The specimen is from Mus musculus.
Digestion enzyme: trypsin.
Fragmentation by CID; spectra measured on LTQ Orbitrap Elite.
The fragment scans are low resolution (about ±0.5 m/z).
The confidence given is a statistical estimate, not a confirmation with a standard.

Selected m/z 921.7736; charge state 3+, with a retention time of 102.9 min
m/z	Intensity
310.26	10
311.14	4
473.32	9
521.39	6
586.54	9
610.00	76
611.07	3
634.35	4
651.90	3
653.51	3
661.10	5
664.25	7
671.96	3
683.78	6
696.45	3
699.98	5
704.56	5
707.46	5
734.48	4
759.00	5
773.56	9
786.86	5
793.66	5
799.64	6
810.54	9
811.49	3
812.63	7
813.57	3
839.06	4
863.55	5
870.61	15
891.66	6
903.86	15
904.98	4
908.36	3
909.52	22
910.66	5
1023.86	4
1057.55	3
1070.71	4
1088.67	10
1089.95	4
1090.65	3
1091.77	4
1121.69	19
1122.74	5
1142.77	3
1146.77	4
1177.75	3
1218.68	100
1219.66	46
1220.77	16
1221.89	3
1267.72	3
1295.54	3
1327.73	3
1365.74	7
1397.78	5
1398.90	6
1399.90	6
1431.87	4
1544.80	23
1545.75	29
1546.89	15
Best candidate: FSKEEIDQMFAAFPPDVTGNLDYK via the M+1 peak - 0.50; or FSKEEIDQ[Deamidated]MFAAFPPDVTGNLDYK - 0.35
Deamidation and a 13C precursor both add about 1 Da.
Taxon: Mus musculus
Annotated peaks (first sequence):
mz,ion
310.26,y2
521.39,y4-NH3
610.00,y11++
634.35,y5-H2O
734.48,b6
810.54,y7
811.49,y7 isotope
909.52,y8
910.66,y8 isotope
1090.65,b9-H2O
1121.69,y10
1122.74,y10 isotope
1218.68,y11
1219.66,y11 isotope
1365.74,y12
1397.78,b12
1544.80,b13